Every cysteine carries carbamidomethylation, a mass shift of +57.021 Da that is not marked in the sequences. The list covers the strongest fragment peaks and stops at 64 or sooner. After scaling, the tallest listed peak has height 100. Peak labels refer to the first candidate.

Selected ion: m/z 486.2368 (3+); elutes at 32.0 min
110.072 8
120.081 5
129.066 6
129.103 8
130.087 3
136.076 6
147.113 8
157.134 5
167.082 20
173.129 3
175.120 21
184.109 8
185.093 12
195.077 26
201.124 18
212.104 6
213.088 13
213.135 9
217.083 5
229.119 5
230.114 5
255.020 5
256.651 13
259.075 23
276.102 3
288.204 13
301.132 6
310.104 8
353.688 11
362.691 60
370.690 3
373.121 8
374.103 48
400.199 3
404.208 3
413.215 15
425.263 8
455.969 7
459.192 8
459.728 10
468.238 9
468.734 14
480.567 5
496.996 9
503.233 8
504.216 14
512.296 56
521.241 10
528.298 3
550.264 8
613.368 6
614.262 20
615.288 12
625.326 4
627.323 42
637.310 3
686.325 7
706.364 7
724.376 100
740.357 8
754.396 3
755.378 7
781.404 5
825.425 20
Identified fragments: 724.38 is y6 | 362.69 is y6^2+ | 512.30 is y4 | 374.10 is b3-NH3 | 627.32 is y5 | 259.08 is b2-NH3 | 175.12 is y1 | 825.43 is y7 | 614.26 is b5-H2O | 201.12 is int DL-CO | 413.22 is y7^2+ | 504.22 is b4 | 468.73 is y8-NH3^2+ | 288.20 is y2 | 256.65 is y4^2+ | 213.09 is int PD | 185.09 is int PD-CO | 353.69 is y6-H2O^2+ | 213.14 is y3^2+ | 468.24 is y8-H2O^2+ | 373.12 is b3-H2O | 550.26 is int PDSHL | 110.07 is Imm-H | 425.26 is y3 | 706.36 is y6-H2O | 212.10 is b2-CH4SO | 230.11 is int QT | 229.12 is int DL | 404.21 is y7-H2O^2+ | 276.10 is b2
Assignment: QM[Oxidation]DLQTPDSHLR (99%)
Theoretical neutral mass: 1455.6776 Da | Precursor mass error: +7.5 ppm | Bonds covered: 9 of 11 | Protein: Pleckstrin homology domain-containing family O member 1 (PLEKHO1, Q53GL0) | Position in protein: 385-396 | Residues the ladder does not order: Q1-M2, D3-L4

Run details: Organism(s): Homo sapiens. The protease here was trypsin. Spectra were acquired by HCD fragmentation.